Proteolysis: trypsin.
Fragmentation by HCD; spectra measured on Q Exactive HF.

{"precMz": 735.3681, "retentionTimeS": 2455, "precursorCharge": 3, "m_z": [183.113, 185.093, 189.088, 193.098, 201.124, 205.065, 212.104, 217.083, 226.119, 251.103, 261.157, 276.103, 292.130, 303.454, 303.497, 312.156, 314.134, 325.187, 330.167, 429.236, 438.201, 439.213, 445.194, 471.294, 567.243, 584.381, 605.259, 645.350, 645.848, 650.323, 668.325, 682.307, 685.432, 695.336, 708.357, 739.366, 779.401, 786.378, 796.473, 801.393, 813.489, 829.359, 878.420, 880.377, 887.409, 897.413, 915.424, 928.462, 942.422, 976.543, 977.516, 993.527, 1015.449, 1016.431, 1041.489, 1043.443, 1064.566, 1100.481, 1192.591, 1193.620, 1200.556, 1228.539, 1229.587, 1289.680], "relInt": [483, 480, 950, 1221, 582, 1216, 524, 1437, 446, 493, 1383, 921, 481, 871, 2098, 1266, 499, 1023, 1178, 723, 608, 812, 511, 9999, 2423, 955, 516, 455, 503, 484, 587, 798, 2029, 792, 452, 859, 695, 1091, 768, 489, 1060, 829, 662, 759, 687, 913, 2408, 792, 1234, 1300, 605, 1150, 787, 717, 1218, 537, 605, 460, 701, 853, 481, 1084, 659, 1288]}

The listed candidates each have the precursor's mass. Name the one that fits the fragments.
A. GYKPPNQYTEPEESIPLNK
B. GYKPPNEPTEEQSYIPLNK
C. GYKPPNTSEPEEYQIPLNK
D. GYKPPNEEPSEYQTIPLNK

GYKPPNEEPSEYQTIPLNK, choice D. Matched b and y fragment ions: 4 for A, 5 for B, 5 for C and 12 for D.

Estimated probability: 0.99
Fragment ions:
mz,ion
471.294,y4
567.243,int(PPNEE)
915.424,b8
685.432,y6
261.157,y2
976.543,y8
1289.680,y11
193.098,a2
786.378,b7
1228.539,b11
813.489,y7
325.187,int(PLN)
584.381,y5
897.413,b8-18
928.462,y16^2
438.201,int(PPNE)
605.259,int(PSEYQ)
645.848,y11^2 M+1
314.134,int(EPS)
1200.556,a11
645.350,y11^2
Likely also present: DTLDYSENTM(+15.99)EM(+15.99)ATQYEK (3+), giving b2 217.083, b3 330.167, b4 445.194, y5 668.325, y6 739.366, y8 1015.449